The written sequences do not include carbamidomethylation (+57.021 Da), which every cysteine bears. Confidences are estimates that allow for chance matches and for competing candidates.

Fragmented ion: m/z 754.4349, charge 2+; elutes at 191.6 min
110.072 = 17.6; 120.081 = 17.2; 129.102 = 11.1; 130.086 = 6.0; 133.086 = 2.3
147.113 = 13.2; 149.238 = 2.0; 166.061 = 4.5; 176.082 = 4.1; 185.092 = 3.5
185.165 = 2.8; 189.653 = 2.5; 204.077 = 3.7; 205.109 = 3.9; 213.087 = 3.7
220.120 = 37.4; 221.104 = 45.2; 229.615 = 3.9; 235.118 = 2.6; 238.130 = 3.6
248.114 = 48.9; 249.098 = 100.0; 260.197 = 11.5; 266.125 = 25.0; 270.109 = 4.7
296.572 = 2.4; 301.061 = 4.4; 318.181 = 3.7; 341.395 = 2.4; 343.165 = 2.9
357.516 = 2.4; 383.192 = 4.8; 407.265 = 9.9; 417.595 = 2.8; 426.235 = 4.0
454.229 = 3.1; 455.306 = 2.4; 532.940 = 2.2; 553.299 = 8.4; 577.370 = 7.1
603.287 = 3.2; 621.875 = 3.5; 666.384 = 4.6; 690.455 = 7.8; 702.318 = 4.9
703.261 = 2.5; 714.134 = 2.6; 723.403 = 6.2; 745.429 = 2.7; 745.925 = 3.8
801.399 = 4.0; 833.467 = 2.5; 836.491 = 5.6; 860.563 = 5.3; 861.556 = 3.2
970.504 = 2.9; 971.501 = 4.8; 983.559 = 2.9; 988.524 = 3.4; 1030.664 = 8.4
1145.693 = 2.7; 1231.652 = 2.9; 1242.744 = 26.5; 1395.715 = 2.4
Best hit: QHPDGLAVLGIFLK
Chance of being right: 0.99
Modified residues: none; Molecular formula: C71H114N18O18; Theoretical neutral mass: 1506.8558 Da; Precursor mass error: -0.4 ppm; Explained intensity: 68%; Bonds covered: 10 of 13; From protein: Carbonic anhydrase 2 (Ca2, P27139); Residues: 135-148; Species: Rattus norvegicus; Precursor neutral mass: 1506.855 Da; Termini: one end was not made by the enzyme
Fragment ions: 249.098 is b2-NH3+; 248.114 is b2-H2O+; 1242.744 is y12+; 266.125 is b2+; 110.072 is imm H; 120.081 is imm F; 147.113 is y1+; 260.197 is y2+; 129.102 is y1-H2O+; 407.265 is y3+; 553.299 is internal PDGLAV; 1030.664 is y10+; 690.455 is y6+; 577.370 is y5+; 130.086 is y1-NH3+; 860.563 is y8+; 702.318 is b7-NH3+; 383.192 is internal PDGL; 971.501 is b10-NH3+; 270.109 is internal PDG; 745.925 is prec-NH3++; 213.087 is internal PD; 318.181 is internal GIF; 238.130 is a2+; 621.875 is y12++; 185.092 is internal PD-CO; 988.524 is b10+; 454.229 is internal PDGLA; 1231.652 is b12-NH3+; 970.504 is b10-H2O+; 745.429 is prec-H2O++; 1145.693 is y11+; 235.118 is internal HP

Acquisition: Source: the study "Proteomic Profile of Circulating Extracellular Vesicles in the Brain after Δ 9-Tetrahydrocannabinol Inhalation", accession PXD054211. Source organism: Rattus norvegicus. Peptides were produced with trypsin as the protease. Instrument for these spectra: Q Exactive HF-X.